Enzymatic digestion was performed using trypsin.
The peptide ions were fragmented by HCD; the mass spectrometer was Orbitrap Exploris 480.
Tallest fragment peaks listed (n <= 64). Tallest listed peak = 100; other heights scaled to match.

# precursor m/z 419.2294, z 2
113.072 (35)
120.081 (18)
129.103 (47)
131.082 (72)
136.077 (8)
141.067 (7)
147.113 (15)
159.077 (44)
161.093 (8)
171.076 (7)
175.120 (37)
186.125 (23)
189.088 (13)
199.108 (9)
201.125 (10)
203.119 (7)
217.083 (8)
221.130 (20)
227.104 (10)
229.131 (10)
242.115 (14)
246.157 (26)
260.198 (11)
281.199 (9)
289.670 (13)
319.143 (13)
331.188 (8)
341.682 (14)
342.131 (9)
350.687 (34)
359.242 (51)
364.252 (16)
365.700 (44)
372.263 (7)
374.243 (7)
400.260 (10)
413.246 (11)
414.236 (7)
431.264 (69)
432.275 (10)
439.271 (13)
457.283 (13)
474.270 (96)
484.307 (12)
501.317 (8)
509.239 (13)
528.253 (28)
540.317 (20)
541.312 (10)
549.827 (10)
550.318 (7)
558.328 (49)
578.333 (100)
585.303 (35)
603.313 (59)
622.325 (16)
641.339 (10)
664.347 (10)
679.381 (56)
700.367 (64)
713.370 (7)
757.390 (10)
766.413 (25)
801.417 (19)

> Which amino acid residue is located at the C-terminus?
Lysine [K].

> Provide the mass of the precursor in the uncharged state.
The value is 836.444 Da, the product of (m/z − 1.00728) and 2.

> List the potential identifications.
ASTFGNLK [confident]

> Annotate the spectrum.
* 147.113 = y_1
* 260.198 = y_2
* 374.243 = y_3
* 431.264 = y_4
* 578.333 = y_5
* 289.670 = y_5(2+)
* 679.381 = y_6
* 766.413 = y_7
* 159.077 = b_2
* 129.103 = y_1-H2O
* 414.236 = y_4-NH3
* 331.188 = y_6-H2O(2+)
* 141.067 = b_2-H2O
* 242.115 = b_3-H2O
* 131.082 = a_2
* 319.143 = internal FGN
* 120.081 = F immonium
Looks chimeric with: GTGKLTPEDIAR, 3+, precursor 419.90. Ions: y_1 175.120, y_2 246.157, y_3 359.242, y_4 474.270, b_6 558.328, y_5 603.313, y_6 700.367, y_7 801.417